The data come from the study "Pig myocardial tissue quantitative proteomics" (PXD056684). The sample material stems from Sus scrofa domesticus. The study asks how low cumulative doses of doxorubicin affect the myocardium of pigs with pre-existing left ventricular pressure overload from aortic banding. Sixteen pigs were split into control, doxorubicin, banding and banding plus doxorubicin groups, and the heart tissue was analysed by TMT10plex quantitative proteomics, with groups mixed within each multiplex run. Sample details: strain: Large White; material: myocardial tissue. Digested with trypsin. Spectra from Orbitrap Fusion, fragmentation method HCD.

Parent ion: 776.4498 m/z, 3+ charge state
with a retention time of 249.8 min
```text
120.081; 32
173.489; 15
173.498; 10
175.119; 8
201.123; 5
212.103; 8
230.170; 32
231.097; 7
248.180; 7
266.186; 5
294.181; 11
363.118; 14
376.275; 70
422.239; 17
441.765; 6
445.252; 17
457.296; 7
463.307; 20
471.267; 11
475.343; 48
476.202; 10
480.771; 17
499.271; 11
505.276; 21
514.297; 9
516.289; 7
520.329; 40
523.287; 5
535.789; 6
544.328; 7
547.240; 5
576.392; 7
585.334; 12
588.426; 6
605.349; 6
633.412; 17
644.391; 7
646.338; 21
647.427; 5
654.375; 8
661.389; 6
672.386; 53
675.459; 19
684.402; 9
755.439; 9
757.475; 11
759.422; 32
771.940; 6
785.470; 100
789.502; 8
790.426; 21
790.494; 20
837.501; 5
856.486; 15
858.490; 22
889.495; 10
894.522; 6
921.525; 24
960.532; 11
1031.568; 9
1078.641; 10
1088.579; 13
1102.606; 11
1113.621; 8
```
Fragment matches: 230.170 tag ion; 294.181 internal PPV; 376.275 y1; 422.239 internal PPVQ; 457.296 b2; 475.343 y2; 523.287 internal PPVQT; 544.328 b3; 588.426 y3; 644.391 a4; 654.375 b4-H2O; 672.386 b4; 675.459 y4; 757.475 a5; 771.940 y12 2+; 785.470 b5; 921.525 y6; 1078.641 b8
Candidate sequences: {"[TMT6plex]-NLSQLPPVQTVMDSLVK[TMT6plex]": "99%"}
Elemental formula: C98[13C]8H181N23[15N]2O30S
Calculated mass: 2326.3336 Da
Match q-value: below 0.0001
Measured neutral mass: 2326.328 Da
Order not shown by the fragments: N1-L2, P6-V8, Q9-V11, M12-D13
Another precursor seems to contribute: [TMT6plex]-GPDFLVTEVENGGFLGSK[TMT6plex], charge 3, m/z 775.42; its peaks: 463.307 y2; 499.271 b3; 520.329 y3; 633.412 y4; 646.338 b4; 759.422 b5; 837.501 y6; 858.490 b6; 894.522 y7; 1088.579 b8